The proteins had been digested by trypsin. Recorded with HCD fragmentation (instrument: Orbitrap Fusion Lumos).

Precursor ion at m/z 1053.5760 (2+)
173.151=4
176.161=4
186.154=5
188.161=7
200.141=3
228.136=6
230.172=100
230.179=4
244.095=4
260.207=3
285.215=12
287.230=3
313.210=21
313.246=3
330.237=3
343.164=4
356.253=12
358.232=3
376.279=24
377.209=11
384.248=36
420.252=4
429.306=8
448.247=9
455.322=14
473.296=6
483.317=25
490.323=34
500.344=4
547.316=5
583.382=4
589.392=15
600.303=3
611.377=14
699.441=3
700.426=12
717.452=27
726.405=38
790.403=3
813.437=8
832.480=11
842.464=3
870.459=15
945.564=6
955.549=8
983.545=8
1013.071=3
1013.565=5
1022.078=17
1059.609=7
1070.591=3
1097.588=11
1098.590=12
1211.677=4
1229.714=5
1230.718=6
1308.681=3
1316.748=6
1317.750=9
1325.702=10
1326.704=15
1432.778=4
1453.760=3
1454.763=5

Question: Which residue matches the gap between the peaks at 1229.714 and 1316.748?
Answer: Taking the difference yields 87.034, in agreement with serine (S), residue mass 87.032.

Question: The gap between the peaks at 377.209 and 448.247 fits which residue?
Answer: With a residue mass of 71.037, alanine (A) matches the gap of 71.038.

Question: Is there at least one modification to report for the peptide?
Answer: Yes, namely a TMT 6/10/11-plex tag on the N-terminus, oxidation on M1 and a TMT 6/10/11-plex tag on K15.

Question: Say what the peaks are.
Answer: 376.28 (y1 +K(tmt)), 490.32 (y2 +N), 589.39 (y3 +V), 717.45 (y4 +Q), 832.48 (y5 +D), 945.56 (y6 +L), 1059.61 (y7 +N), 1229.71 (y9 +GL), 1316.75 (y10 +S), 377.21 (b1 +(tmt)-M(ox)), 448.25 (b2 +A), 547.32 (b3 +V), 790.40 (b5 +QD), 473.30 (y2-NH3), 699.44 (y4-H2O), 700.43 (y4-NH3), 384.25 (b2-CH4SO), 483.32 (b3-CH4SO), 611.38 (b4-CH4SO), 726.41 (b5-CH4SO), 813.44 (b6-CH4SO), 870.46 (b7-CH4SO), 983.55 (b8-CH4SO), 1097.59 (b9-CH4SO), 1325.70 (b11-CH4SO), 1453.76 (b12-CH4SO), 420.25 (a2), 343.16 (VQD internal), 230.17 (whole tag), 1098.59 (b9-CH4SO isotope), 1230.72 (y9 isotope), 1317.75 (y10 isotope), 1326.70 (b11-CH4SO isotope)

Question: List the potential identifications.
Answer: (tmt)-M(ox)AVQDSGLNLDQVNK(tmt), 99%

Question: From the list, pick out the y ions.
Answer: y1, y2, y3, y4, y5, y6, y7, y9 and y10.

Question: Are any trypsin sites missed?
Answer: None.

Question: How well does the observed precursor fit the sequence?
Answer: The calculated value is m/z 1053.5669, and the resulting error is +8.6 ppm.

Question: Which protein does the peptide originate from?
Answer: 3-oxoacyl-[acyl-carrier-protein] synthase 2 (Dhaf_3814, B8FRS0), residues 84 to 98.